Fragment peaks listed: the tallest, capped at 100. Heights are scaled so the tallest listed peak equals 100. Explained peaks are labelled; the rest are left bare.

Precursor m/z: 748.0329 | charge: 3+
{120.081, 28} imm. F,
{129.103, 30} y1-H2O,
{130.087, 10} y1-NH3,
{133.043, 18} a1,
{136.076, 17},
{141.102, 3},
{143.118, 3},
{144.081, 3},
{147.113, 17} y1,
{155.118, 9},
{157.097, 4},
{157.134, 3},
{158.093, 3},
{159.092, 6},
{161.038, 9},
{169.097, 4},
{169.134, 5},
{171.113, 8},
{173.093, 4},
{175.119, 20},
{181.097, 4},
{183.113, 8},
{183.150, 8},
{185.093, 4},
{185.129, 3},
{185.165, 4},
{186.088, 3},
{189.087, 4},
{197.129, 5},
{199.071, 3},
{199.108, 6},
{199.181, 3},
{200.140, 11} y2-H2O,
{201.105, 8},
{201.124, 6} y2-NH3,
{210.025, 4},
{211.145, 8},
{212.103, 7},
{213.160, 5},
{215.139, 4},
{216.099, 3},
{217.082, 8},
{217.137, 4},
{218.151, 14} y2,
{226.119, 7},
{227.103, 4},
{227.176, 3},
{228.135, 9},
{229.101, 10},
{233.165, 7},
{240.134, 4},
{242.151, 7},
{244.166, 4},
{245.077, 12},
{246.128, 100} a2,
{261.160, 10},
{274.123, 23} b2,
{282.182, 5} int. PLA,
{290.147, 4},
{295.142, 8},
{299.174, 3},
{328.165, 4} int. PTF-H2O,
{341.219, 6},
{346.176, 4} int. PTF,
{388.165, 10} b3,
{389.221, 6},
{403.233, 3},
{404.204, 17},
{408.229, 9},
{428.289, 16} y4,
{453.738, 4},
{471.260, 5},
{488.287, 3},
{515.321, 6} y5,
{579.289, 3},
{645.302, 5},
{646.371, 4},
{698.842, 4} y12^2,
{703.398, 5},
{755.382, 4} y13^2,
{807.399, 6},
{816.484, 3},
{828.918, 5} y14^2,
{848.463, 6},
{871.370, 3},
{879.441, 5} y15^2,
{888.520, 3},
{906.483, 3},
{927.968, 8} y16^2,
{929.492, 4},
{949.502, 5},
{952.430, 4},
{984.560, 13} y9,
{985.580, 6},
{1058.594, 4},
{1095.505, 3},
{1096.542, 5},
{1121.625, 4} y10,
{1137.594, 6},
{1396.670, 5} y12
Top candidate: C[Carbamidomethyl]INPTFIC[Carbamidomethyl]DHPQIMSPLAK
Confidence: secure
Also possible: n/a
Modifications: carbamidomethylation on C1 and carbamidomethylation on C8
Molecular formula: C98H156N26O28S3
Monoisotopic mass: 2241.0745 Da
Precursor error: +1.1 ppm
Matched intensity: 45%
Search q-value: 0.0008
Peptide ends: one end was not made by the enzyme
Order not fixed by the main ion series: C1-I2, C8-D9, P11-M14, P16-L17

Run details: The analysed material came from Homo sapiens. The sample: strain: Panc-1; material: pancreatic ductal adenocarcinoma cells; treatment: pull-down with bait Flag-PAI-1; extract: anti-Flag immunoprecipitate. Enzyme used for proteolysis: trypsin. Mass spectrometer Q Exactive Plus, fragmentation HCD.